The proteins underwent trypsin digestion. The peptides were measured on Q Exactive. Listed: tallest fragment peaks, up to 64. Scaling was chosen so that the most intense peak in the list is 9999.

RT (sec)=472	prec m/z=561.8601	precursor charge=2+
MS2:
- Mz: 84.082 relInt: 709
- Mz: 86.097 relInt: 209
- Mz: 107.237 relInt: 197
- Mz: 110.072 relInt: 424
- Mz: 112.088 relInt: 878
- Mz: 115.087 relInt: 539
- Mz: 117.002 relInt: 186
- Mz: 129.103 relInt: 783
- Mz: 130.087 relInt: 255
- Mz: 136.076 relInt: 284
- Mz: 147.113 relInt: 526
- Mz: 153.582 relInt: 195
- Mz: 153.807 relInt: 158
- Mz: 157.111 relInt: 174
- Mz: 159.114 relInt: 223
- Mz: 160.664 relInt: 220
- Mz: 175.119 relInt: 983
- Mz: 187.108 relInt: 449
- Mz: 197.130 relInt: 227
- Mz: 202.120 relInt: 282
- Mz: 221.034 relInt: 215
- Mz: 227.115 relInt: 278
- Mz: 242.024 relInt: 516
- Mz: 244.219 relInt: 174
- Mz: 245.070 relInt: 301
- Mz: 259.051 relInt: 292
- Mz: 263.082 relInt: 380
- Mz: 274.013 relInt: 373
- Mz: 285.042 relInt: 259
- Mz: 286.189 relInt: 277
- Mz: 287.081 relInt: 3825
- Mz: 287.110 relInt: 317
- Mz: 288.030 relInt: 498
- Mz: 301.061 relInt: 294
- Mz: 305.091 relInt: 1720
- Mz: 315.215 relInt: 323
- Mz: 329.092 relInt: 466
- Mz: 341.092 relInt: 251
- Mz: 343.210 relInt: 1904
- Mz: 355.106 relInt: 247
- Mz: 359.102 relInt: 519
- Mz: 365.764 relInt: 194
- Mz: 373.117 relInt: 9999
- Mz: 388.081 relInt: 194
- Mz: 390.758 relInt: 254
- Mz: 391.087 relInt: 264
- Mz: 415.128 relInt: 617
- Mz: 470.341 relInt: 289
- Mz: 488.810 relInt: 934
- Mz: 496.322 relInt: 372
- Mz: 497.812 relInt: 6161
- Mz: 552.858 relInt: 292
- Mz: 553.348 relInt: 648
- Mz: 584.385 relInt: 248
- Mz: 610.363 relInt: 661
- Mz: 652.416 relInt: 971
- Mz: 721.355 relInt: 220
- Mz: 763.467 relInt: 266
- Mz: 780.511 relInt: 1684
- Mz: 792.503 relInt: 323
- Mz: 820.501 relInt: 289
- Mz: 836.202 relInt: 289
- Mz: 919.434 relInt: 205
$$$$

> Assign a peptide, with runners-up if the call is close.
VSRPVAPIRK
ID confidence: firm, 99%

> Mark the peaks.
84.082: immonium K-NH3
86.097: immonium L/I
112.088: immonium R-NH3
129.103: y1-H2O
130.087: y1-NH3
147.113: y1
159.114: a2
187.108: b2
286.189: y2-NH3
315.215: a3
343.210: b3
390.758: y7 2+
488.810: b9 2+
496.322: y4-NH3
552.858: precursor-H2O 2+
553.348: precursor-NH3 2+
584.385: y5
610.363: b6
780.511: y7
820.501: b8

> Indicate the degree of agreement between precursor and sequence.
Error in ppm: +2.1 (calculated m/z 561.8589).

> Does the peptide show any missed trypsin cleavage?
Cleavage did not occur after R9; the total is 1.

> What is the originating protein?
Uncharacterized protein (NITMOv2_1336, A0A0K2GA63), residues 67 to 76.

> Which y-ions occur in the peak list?
y1, y5 and y7.